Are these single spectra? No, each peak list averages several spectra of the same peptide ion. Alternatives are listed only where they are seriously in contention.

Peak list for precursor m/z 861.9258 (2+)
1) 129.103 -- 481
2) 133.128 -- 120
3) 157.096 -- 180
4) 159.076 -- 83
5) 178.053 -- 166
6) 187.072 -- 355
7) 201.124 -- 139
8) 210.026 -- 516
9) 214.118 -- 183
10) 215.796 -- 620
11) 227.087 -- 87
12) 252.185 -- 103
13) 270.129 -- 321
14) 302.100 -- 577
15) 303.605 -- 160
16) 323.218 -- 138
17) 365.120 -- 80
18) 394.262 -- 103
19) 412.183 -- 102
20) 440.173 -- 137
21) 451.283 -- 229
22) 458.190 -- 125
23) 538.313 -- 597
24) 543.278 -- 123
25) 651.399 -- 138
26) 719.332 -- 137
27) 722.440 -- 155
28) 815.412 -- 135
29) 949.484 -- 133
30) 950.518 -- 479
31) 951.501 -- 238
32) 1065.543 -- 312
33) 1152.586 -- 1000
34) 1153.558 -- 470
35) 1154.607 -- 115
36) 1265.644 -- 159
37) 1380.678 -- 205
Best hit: GVGEDISDGGNAISGAATK[+4.0251]
Estimated probability: 0.99
Elemental formula: C69H111[2H]4N21O30
Intensity explained: 64%
Bond coverage: 14 of 18
Taxon: Escherichia coli
Order not shown by the fragments: G1-V2, G9-N11, T18-K19
Fragment matches: 129.103 a2; 133.128 y1-H2O; 157.096 b2; 159.076 int GE-CO; 187.072 int GE; 201.124 int IS; 214.118 b3; 252.185 y2; 302.100 int GED; 323.218 y3; 394.262 y4; 440.173 b5-H2O; 451.283 y5; 458.190 b5; 538.313 y6; 651.399 y7; 722.440 y8; 950.518 y11; 1065.543 y12; 1152.586 y13; 1265.644 y14; 1380.678 y15

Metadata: Origin (species): Escherichia coli. The spectra were recorded with HCD fragmentation.